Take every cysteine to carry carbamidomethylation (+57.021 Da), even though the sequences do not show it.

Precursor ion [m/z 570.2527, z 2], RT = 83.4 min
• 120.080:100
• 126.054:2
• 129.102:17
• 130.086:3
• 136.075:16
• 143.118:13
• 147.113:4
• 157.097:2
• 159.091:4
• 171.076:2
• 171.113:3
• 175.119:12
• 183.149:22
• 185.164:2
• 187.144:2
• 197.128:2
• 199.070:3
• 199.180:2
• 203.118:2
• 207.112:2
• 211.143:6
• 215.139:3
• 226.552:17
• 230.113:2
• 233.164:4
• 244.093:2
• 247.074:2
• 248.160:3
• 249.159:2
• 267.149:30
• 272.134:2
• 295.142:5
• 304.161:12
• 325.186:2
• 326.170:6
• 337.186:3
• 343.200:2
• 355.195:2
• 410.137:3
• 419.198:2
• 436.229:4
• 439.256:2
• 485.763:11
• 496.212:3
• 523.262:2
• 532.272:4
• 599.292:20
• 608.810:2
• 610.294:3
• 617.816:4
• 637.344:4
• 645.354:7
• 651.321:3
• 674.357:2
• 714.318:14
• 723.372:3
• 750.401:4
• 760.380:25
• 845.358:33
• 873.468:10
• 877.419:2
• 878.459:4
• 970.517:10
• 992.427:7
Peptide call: FFMDYFNR (99%)
PTMs: none
Theoretical neutral mass: 1138.4906 Da
Bonds covered: 6 of 7
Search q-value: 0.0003
From protein: Diaminopimelate epimerase (Ferpe_0310, H9UAA8)
Protein positions: 63-70
Measured neutral mass: 1138.491 Da
Order not fixed by the main ion series: F6-N7
Annotation:
• 120.080:100 = imm. F
• 126.054:2 = unknown
• 129.102:17 = unknown
• 130.086:3 = unknown
• 136.075:16 = imm. Y
• 143.118:13 = unknown
• 147.113:4 = unknown
• 157.097:2 = unknown
• 159.091:4 = unknown
• 171.076:2 = unknown
• 171.113:3 = unknown
• 175.119:12 = y1
• 183.149:22 = unknown
• 185.164:2 = unknown
• 187.144:2 = unknown
• 197.128:2 = unknown
• 199.070:3 = unknown
• 199.180:2 = unknown
• 203.118:2 = unknown
• 207.112:2 = unknown
• 211.143:6 = unknown
• 215.139:3 = unknown
• 226.552:17 = unknown
• 230.113:2 = unknown
• 233.164:4 = unknown
• 244.093:2 = unknown
• 247.074:2 = int MD
• 248.160:3 = unknown
• 249.159:2 = unknown
• 267.149:30 = a2
• 272.134:2 = y2-17
• 295.142:5 = b2
• 304.161:12 = unknown
• 325.186:2 = unknown
• 326.170:6 = unknown
• 337.186:3 = unknown
• 343.200:2 = unknown
• 355.195:2 = unknown
• 410.137:3 = int MDY
• 419.198:2 = y3-17
• 436.229:4 = y3
• 439.256:2 = unknown
• 485.763:11 = unknown
• 496.212:3 = unknown
• 523.262:2 = unknown
• 532.272:4 = unknown
• 599.292:20 = y4
• 608.810:2 = unknown
• 610.294:3 = unknown
• 617.816:4 = unknown
• 637.344:4 = unknown
• 645.354:7 = unknown
• 651.321:3 = unknown
• 674.357:2 = unknown
• 714.318:14 = y5
• 723.372:3 = unknown
• 750.401:4 = unknown
• 760.380:25 = unknown
• 845.358:33 = y6
• 873.468:10 = unknown
• 877.419:2 = unknown
• 878.459:4 = unknown
• 970.517:10 = unknown
• 992.427:7 = y7

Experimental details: The sample derives from Fervidobacterium pennivorans DSM 9078. Experimental condition: strain: DSM 9078; genome: CP003260. Digestion of the proteins employed trypsin. Instrument = Orbitrap Exploris 480.